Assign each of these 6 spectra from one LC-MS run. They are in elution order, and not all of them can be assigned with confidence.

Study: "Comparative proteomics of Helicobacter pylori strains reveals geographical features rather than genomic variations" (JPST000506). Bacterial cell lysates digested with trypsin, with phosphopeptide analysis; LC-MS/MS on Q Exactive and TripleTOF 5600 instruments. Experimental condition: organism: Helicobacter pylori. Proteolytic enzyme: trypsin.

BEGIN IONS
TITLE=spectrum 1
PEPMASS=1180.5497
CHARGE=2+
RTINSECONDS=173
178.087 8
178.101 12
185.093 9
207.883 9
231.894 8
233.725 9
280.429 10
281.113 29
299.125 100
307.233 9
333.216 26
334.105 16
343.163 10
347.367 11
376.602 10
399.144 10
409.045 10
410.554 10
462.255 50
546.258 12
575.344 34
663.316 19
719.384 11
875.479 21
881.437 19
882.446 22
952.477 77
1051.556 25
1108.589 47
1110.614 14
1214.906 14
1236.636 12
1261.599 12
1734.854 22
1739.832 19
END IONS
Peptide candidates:
1. VLADM[Oxidation]AM[Oxidation]NDMQAFESVLESVK | 0.70
2. VLADM[Oxidation]AMNDM[Oxidation]QAFESVLESVK | 0.20
The doubt is over which residue is modified.
Protein's organism: Helicobacter pylori
What each peak is (top candidate):
333.22 y3
462.26 y4
575.34 y5
1108.59 y10
1236.64 y11
546.26 b5
334.11 internal ADM[Oxidation]

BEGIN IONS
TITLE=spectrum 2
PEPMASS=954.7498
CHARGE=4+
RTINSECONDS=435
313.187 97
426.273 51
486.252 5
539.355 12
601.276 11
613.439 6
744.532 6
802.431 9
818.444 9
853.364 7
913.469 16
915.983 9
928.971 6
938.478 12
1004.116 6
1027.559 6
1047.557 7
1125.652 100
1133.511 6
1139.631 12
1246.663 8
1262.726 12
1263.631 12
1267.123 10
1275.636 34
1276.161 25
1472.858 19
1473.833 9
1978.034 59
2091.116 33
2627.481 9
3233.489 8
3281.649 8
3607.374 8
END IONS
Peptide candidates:
1. NVVLIDSGDLLQGNSAELFNDEPIHPLILAENDLK | 0.90
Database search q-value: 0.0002 | Protein's organism: Helicobacter pylori
What each peak is:
802.43 y7
1125.65 y10
1262.73 y11
1472.86 y13
915.98 y16 2+
1978.03 y17
2091.12 y18
313.19 b3
426.27 b4
539.36 b5
913.47 b9
1139.63 b11
601.28 y5-NH3

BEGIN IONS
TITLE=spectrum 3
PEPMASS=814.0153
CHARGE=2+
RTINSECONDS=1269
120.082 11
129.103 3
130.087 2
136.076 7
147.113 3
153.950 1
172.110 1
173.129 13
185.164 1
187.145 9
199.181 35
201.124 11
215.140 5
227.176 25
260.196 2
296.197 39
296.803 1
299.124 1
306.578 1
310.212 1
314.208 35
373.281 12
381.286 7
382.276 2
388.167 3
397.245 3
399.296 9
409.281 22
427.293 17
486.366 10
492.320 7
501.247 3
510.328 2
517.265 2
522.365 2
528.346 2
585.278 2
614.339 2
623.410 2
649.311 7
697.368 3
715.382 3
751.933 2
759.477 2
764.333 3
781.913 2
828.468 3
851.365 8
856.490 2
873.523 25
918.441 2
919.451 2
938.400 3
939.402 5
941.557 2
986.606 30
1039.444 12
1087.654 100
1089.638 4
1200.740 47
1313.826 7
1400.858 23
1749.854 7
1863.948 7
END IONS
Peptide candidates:
1. LLSLITLNC[Carbamidomethyl]IILLK | 0.99
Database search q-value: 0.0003
What each peak is:
147.11 y1
260.20 y2
373.28 y3
486.37 y4
759.48 y6
873.52 y7
986.61 y8
1087.65 y9
1200.74 y10
1313.83 y11
1400.86 y12
227.18 b2
314.21 b3
427.29 b4
129.10 y1-H2O
130.09 y1-NH3
856.49 y7-NH3
296.20 b3-H2O
409.28 b4-H2O
522.37 b5-H2O
623.41 b6-H2O
199.18 a2
399.30 a4
173.13 internal LS-CO
187.15 internal IT-CO
201.12 internal LS
215.14 internal IT
388.17 internal LNC[Carbamidomethyl]
501.25 internal LNC[Carbamidomethyl]I

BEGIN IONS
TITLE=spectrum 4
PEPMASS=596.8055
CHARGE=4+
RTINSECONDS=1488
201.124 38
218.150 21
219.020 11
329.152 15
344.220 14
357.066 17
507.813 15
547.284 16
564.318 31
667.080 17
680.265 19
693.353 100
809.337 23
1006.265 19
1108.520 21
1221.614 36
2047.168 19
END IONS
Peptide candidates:
1. LSVGIEHEQDLLEDLEQAFAK | 0.90
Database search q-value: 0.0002
What each peak is:
218.15 y2
564.32 y5
693.35 y6
201.12 b2
1108.52 b10
1221.61 b11
547.28 y5-NH3

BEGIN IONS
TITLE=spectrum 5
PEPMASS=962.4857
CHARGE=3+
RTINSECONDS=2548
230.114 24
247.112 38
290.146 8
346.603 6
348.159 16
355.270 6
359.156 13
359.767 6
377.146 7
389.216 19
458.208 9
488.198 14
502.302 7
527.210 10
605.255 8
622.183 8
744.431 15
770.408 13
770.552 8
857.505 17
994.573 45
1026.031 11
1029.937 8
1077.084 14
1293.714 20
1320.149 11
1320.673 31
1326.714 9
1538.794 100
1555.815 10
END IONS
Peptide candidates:
1. VM[Oxidation]TQEETGQTLIGGMGELHLEIIVDR | 0.90
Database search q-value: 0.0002 | Protein's organism: Helicobacter pylori
What each peak is:
290.15 y2
389.22 y3
502.30 y4
744.43 y6
857.51 y7
994.57 y8
1293.71 y11
1538.79 y14
1320.15 y24 2+
247.11 b2
348.16 b3
605.26 b5
458.21 b4-H2O
230.11 internal TQ
359.16 internal TQE
377.15 internal M[Oxidation]TQ
488.20 internal TQEE

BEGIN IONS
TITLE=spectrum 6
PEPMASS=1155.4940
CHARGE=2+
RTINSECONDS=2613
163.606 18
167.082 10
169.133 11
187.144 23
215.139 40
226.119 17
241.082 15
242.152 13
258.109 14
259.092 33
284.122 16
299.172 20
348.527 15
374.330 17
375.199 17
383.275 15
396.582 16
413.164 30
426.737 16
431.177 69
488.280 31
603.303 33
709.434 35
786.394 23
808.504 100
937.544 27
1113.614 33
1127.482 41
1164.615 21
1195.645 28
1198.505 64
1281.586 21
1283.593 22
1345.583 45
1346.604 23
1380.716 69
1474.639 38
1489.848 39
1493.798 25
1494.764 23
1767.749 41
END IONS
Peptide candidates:
1. ATEEIYEEFADM[Oxidation]FDDLAER | 0.90
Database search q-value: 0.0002 | Protein's organism: Helicobacter pylori
What each peak is:
375.20 y3
488.28 y4
603.30 y5
1127.48 y9
1198.51 y10
1345.58 y11
1474.64 y12
431.18 b4
284.12 b3-H2O
413.16 b4-H2O